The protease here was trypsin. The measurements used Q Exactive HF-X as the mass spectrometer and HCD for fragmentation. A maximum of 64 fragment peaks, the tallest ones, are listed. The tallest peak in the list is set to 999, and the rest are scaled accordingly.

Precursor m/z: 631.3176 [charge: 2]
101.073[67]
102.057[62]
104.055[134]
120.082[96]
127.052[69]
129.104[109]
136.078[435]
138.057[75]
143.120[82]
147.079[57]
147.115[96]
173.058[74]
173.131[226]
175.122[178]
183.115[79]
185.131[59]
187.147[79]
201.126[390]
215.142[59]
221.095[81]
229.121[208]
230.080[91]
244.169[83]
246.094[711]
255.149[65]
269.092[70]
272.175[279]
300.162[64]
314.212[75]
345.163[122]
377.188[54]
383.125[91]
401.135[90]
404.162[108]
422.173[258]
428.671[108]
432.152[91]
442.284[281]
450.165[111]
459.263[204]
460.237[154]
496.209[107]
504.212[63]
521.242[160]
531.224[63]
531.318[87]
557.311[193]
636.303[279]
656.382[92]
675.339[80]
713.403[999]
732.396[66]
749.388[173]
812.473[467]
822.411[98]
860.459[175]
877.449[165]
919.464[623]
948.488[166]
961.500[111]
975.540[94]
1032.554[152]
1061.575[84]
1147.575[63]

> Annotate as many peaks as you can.
175.12 y1, 272.18 y2, 442.28 y4, 557.31 y5, 656.38 y6, 713.40 y7, 812.47 y8, 975.54 y9, 1032.55 y10, 173.06 b2, 230.08 b3, 450.17 b5, 255.15 y2-NH3, 269.09 b4-H2O, 531.22 b6-H2O, 422.17 a5, 377.19 internal GGYV, 136.08 Y immonium

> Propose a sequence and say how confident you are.
GN[+0.9840]GGYVGVDGIPR
Match probability: 98%

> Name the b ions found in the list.
b2, b3 and b5.